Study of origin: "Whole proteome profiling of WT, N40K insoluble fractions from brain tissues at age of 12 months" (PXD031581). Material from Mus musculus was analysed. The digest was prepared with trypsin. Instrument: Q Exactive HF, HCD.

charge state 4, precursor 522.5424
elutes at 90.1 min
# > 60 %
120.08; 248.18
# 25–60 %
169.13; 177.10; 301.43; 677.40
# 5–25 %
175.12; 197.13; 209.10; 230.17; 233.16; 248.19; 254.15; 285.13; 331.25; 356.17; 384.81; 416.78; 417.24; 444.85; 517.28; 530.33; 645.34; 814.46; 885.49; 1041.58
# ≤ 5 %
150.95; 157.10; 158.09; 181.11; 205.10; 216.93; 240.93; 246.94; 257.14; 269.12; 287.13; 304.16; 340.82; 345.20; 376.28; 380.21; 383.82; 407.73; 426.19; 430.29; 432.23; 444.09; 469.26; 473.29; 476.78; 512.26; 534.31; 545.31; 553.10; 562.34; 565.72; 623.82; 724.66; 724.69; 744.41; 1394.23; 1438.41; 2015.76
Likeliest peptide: [TMT6plex]-GFLSDTPVGVAHFILER (0.99)
Modified residues: a TMT 6/10/11-plex tag on the N-terminus
Theoretical neutral mass: 2086.1414 Da
Matched intensity: 41%
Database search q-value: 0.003
From protein: IQ motif and SEC7 domain-containing protein 2 (Iqsec2, Q5DU25)
Location: 769-785
Taxon: Mus musculus
Precursor neutral mass: 2086.140 Da
Residues the ladder does not order: G1-V8, G9-V10
Assigned peaks: 120.08 is F immonium | 158.09 is y1-NH3 | 175.12 is y1 | 230.17 is intact tag | 254.15 is internal PVG | 287.13 is y2-NH3 | 304.16 is y2 | 356.17 is internal AHF | 407.73 is y6^2 | 417.24 is y3 | 469.26 is internal AHFI | 530.33 is y4 | 677.40 is y5 | 814.46 is y6 | 885.49 is y7 | 1041.58 is y9